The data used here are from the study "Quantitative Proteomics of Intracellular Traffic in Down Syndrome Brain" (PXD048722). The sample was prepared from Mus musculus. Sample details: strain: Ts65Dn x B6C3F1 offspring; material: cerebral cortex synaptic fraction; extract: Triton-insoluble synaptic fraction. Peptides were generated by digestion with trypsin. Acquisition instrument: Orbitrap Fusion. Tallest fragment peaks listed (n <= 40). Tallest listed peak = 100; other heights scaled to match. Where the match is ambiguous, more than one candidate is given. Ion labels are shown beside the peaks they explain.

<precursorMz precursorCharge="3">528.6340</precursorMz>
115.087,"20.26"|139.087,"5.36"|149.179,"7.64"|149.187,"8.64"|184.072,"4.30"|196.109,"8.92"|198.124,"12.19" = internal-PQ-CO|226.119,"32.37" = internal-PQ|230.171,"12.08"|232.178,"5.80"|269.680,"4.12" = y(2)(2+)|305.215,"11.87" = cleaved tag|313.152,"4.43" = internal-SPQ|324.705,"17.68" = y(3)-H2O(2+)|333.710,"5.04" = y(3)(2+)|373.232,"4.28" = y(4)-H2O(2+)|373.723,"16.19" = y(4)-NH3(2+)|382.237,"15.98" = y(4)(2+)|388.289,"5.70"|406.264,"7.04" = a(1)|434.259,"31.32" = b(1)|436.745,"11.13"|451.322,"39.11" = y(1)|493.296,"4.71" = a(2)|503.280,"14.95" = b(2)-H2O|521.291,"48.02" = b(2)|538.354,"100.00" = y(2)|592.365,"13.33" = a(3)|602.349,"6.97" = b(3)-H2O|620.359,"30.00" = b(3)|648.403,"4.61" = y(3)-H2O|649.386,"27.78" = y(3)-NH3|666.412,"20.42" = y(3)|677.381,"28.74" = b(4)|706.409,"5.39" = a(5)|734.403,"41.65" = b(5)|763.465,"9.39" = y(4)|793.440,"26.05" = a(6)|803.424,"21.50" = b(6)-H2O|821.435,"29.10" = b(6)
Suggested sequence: (+304.21)-ESVGGSPQSK(+304.21)
Match confidence: 0.99
Modifications: a TMTpro tag on the N-terminus and a TMTpro tag on K10; Calculated monoisotopic mass: 1582.8812 Da; Error: -0.6 ppm; From protein: Dematin (Dmtn, Q9WV69); Observed mass: 1582.880 Da; Stretches of unproven order: none